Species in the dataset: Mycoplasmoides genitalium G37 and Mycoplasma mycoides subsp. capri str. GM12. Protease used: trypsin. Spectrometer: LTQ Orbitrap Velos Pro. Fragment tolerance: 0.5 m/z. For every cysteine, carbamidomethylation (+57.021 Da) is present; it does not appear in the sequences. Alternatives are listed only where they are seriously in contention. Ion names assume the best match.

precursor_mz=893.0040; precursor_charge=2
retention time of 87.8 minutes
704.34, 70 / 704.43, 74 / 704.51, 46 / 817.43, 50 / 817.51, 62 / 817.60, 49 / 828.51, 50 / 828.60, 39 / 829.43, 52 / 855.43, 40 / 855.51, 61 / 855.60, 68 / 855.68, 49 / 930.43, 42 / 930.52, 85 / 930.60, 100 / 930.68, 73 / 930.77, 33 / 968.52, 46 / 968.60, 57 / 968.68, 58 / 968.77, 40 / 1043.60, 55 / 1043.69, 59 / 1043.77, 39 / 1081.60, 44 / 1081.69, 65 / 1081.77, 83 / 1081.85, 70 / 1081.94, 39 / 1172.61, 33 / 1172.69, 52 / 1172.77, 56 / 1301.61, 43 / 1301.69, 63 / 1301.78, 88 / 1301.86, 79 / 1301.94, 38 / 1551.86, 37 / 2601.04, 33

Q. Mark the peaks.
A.
* 704.43 = y6
* 817.51 = y7
* 930.60 = y8
* 1043.69 = y9
* 1172.77 = y10
* 1301.78 = y11
* 855.60 = b7
* 968.68 = b8
* 1081.77 = b9
* 1551.86 = b13

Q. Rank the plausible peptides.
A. KELIEEIIINENISK
Posterior probability: 99%

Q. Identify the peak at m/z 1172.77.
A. mz=1172.77; ion=y10; description=the last 10 residues (EIIINENISK), charge 1+

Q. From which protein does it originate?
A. DNA-binding protein HU 1 (hupA, A0AAE2EIR9, Mycoplasma mycoides), residues 4 to 18.

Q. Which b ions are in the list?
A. b7, b8, b9 and b13.